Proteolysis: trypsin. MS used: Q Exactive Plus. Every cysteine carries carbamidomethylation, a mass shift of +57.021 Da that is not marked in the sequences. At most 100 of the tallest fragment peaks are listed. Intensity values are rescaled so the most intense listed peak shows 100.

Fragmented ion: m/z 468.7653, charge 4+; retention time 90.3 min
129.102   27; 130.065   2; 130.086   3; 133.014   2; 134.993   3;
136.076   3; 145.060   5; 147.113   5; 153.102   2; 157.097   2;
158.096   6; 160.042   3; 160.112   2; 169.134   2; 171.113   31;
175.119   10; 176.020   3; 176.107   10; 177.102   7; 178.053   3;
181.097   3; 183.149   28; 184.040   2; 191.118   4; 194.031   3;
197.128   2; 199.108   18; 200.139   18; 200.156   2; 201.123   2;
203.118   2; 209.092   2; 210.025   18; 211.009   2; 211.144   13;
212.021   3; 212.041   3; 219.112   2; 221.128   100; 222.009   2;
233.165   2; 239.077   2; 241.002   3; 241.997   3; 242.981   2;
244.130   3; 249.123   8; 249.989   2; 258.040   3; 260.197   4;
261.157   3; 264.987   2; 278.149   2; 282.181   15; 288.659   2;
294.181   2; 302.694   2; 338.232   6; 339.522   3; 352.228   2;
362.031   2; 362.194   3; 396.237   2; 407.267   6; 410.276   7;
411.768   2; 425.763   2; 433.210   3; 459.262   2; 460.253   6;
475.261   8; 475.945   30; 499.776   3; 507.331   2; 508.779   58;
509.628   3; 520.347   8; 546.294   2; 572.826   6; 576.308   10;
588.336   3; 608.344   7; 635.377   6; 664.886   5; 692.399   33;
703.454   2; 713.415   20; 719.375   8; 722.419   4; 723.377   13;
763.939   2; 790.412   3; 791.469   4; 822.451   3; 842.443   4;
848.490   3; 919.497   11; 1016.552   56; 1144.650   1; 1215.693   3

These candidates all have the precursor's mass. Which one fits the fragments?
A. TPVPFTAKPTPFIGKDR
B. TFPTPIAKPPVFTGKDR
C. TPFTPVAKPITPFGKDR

TFPTPIAKPPVFTGKDR, choice B. Per candidate, the matched b and y ions number 4 for A, 22 for B and 9 for C.

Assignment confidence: very strong
Peak assignments: 169.134: int(PV-CO), 171.113: int(PT-CO), 175.119: y1+, 181.097: int(PT-H2O), 183.149: int(PI-CO), 197.128: int(PV), 199.108: int(PT), 200.139: int(AK), 211.144: int(PI), 221.128: a2+, 244.130: int(KD), 249.123: b2+, 282.181: int(PIA), 288.659: y5++, 294.181: int(PPV), 339.522: y9+++, 362.194: y6++, 410.276: int(PIAK), 460.253: y8++, 475.261: y4+, 475.945: y13+++, 499.776: y9-H2O++, 507.331: int(PIAKP), 508.779: y9++, 509.628: y14+++, 572.826: y10++, 576.308: y5+, 608.344: y11++, 664.886: y12++, 713.415: y13++, 723.377: y6+, 763.939: y14++, 822.451: y7+, 919.497: y8+, 1016.552: y9+, 1144.650: y10+, 1215.693: y11+